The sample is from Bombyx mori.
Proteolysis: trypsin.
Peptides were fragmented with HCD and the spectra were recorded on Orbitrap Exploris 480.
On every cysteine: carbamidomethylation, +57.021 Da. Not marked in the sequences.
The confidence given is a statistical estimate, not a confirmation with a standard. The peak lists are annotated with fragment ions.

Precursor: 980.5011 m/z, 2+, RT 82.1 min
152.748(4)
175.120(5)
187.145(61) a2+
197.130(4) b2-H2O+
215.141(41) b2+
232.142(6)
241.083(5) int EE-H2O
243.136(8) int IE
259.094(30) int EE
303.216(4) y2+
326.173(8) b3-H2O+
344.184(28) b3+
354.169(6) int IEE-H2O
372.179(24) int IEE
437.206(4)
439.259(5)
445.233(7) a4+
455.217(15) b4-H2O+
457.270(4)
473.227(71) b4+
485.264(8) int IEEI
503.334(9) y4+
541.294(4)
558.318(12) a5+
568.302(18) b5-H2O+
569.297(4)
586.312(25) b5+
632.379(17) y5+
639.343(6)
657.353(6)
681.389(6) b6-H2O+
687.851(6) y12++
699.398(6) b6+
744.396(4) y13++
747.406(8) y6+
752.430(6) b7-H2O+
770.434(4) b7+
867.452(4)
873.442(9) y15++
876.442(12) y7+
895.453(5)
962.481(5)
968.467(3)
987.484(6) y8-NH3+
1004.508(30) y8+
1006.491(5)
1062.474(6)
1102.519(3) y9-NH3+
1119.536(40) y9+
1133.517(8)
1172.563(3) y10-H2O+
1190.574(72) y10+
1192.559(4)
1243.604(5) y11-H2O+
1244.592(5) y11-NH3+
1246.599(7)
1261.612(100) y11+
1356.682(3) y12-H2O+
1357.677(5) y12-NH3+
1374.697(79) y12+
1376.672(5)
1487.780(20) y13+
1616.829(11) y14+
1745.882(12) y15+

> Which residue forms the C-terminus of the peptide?
It is lysine (K).

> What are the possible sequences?
TIEEILAADQEDESLRK
Confidence in the match: secure
Next best: -

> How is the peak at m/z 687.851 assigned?
That's y12++ at m/z 687.851, in other words the last 12 residues (LAADQEDESLRK), charge 2+.

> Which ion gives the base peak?
m/z 1261.612 = y11+; the last 11 residues (AADQEDESLRK), charge 1+.

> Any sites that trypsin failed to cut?
Missed after R16; count 1.

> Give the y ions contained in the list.
y2, y4, y5, y6, y7, y8, y9, y10, y11, y12, y13, y14 and y15.